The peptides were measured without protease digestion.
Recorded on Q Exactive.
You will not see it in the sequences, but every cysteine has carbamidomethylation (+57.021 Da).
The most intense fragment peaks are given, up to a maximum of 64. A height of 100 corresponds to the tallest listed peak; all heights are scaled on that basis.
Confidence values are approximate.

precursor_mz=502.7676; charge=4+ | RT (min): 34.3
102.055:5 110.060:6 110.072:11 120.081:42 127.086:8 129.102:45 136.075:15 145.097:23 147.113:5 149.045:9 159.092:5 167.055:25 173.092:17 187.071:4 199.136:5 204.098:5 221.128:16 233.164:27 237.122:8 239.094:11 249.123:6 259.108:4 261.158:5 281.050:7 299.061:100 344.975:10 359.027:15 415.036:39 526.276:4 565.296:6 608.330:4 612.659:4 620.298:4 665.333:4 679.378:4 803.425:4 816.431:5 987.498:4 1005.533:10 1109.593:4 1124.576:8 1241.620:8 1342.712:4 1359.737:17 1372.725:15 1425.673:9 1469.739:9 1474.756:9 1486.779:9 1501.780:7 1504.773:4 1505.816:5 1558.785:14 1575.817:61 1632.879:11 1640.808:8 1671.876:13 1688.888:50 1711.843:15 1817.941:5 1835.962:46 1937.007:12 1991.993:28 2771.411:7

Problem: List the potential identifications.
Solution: {"ATFITDHIRHHAKYLNA": "99%"}

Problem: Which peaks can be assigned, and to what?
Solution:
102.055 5 ?
110.060 6 ?
110.072 11 H immonium
120.081 42 F immonium
127.086 8 ?
129.102 45 ?
136.075 15 Y immonium
145.097 23 a2
147.113 5 ?
149.045 9 ?
159.092 5 ?
167.055 25 ?
173.092 17 b2
187.071 4 y2-NH3
199.136 5 ?
204.098 5 y2
221.128 16 int. TF-CO
233.164 27 int. FI-CO
237.122 8 ?
239.094 11 ?
249.123 6 int. TF
259.108 4 ?
261.158 5 int. FI
281.050 7 ?
299.061 100 ?
344.975 10 ?
359.027 15 ?
415.036 39 ?
526.276 4 ?
565.296 6 ?
608.330 4 y5
612.659 4 y15+++
620.298 4 ?
665.333 4 b11++
679.378 4 y6
803.425 4 ?
816.431 5 y7
987.498 4 ?
1005.533 10 ?
1109.593 4 y9
1124.576 8 ?
1241.620 8 ?
1342.712 4 y11-NH3
1359.737 17 y11
1372.725 15 ?
1425.673 9 ?
1469.739 9 ?
1474.756 9 y12
1486.779 9 ?
1501.780 7 ?
1504.773 4 ?
1505.816 5 ?
1558.785 14 y13-NH3
1575.817 61 y13
1632.879 11 ?
1640.808 8 ?
1671.876 13 y14-NH3
1688.888 50 y14
1711.843 15 ?
1817.941 5 y15-H2O
1835.962 46 y15
1937.007 12 y16
1991.993 28 ?
2771.411 7 ?

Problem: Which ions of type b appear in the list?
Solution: b2 and b11.

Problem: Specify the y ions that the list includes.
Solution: y2, y5, y6, y7, y9, y11, y12, y13, y14, y15 and y16.

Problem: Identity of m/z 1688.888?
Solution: The peak at m/z 1688.888 is assigned to y14, which represents the last 14 residues (ITDHIRHHAKYLNA), charge 1+.